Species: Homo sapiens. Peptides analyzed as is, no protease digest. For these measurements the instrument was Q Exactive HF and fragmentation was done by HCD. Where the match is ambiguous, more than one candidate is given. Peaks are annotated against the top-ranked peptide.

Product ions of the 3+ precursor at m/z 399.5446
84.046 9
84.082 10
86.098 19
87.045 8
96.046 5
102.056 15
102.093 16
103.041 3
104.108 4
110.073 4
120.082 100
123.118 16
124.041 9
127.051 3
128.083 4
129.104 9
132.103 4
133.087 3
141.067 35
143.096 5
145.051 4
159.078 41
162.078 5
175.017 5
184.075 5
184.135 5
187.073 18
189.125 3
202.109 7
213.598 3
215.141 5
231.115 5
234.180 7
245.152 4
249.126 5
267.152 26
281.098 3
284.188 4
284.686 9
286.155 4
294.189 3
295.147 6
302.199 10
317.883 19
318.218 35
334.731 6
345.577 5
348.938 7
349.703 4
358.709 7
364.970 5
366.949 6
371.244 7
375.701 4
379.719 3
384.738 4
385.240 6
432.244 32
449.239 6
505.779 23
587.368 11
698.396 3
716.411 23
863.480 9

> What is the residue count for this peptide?
Peptide length = 10 residues.

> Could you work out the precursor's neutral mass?
Taking the proton mass 1.00728 off the m/z and then multiplying by 3 gives 1195.612 Da.

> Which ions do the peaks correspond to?
132.10: y1 +L
189.13: y2 +G
587.37: y5 +NRK
294.19: y5²⁺
716.41: y6 +E
358.71: y6²⁺
863.48: y7 +F
432.24: y7²⁺
505.78: y8²⁺ +F
187.07: b2 +GE
698.40: y6-H2O
349.70: y6-H2O²⁺
159.08: a2
267.15: internal FF-CO
295.15: internal FF
84.05: E-H2O immonium
84.08: K-NH3 immonium
86.10: L/I immonium
102.06: E immonium
120.08: F immonium

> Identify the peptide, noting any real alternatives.
GEFFENRKGL (prob. 99%)

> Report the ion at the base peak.
The peak at m/z 120.082 is the ion F immonium, which here means the immonium ion of phenylalanine.

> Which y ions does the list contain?
y1, y2, y5, y6, y7 and y8.